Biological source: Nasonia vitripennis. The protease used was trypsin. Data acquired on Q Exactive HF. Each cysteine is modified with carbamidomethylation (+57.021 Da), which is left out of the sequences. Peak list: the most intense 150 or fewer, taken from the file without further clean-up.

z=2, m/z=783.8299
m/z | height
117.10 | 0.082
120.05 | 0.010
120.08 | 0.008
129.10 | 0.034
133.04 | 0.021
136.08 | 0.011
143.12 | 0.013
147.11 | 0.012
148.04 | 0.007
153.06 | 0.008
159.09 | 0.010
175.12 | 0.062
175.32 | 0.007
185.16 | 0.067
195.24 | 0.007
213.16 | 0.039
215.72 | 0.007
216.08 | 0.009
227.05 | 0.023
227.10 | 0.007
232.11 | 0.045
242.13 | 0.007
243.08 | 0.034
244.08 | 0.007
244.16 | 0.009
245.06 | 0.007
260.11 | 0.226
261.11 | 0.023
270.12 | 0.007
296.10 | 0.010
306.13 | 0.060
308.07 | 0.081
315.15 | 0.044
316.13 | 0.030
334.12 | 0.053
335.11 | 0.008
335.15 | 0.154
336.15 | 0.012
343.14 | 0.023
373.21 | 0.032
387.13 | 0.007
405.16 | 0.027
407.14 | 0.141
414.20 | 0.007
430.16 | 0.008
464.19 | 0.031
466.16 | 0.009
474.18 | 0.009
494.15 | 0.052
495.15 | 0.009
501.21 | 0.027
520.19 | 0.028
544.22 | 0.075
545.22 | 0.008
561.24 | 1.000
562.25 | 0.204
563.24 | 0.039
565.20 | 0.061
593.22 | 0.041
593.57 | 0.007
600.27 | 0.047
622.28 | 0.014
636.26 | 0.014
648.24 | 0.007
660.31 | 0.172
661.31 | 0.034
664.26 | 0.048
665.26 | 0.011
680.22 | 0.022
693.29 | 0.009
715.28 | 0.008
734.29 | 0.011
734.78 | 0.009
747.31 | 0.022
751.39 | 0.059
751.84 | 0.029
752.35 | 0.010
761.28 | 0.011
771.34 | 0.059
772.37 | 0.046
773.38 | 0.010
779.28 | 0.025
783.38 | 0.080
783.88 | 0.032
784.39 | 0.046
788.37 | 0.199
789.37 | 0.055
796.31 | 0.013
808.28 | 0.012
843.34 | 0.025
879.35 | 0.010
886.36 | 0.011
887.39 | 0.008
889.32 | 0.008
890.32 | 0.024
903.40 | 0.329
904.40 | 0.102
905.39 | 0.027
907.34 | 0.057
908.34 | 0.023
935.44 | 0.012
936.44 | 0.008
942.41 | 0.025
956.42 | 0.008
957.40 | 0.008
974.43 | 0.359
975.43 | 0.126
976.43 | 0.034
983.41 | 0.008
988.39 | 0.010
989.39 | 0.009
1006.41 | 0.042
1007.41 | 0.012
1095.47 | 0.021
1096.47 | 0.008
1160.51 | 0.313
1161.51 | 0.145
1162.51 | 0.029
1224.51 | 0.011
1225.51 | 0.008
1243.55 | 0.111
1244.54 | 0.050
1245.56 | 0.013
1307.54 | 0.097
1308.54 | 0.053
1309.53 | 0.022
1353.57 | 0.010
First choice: VCM(ox)WADQVPECR
Certainty: 99%
PTMs: oxidation on M3 | Intensity explained: 79% | Measured neutral mass: 1565.645 Da | Stretches of unproven order: none
Matched peaks:
133.04	imm C(cam)
159.09	imm W
175.12	y1
227.10	internal-PE
232.11	a2
260.11	b2
261.11	b2 M+1
306.13	internal-M(ox)W-CO
308.07	internal-CM(ox)
334.12	internal-M(ox)W
335.15	y2
336.15	y2 M+1
343.14	b3-CH4SO
405.16	internal-M(ox)WA
407.14	b3
414.20	internal-ADQV
464.19	y3
494.15	internal-CM(ox)W
495.15	internal-CM(ox)W M+1
520.19	internal-M(ox)WAD
544.22	y4-NH3
545.22	y4-NH3 M+1
561.24	y4
562.25	y4 M+1
593.22	b4
636.26	a5
660.31	y5
661.31	y5 M+1
664.26	b5
665.26	b5 M+1
734.29	y11++
771.34	y6-NH3
779.28	b6
788.37	y6
789.37	y6 M+1
843.34	b7-CH4SO
879.35	a7
886.36	y7-NH3
890.32	b7-NH3
903.40	y7
904.40	y7 M+1
907.34	b7
908.34	b7 M+1
942.41	b8-CH4SO
956.42	y8-H2O
957.40	y8-NH3
974.43	y8
975.43	y8 M+1
976.43	y8 M+2
988.39	b8-H2O
989.39	b8-H2O M+1
1006.41	b8
1007.41	b8 M+1
1160.51	y9
1161.51	y9 M+1
1162.51	y9 M+2
1243.55	y10-CH4SO
1244.54	y10-CH4SO M+1
1307.54	y10
1308.54	y10 M+1
1309.53	y10 M+2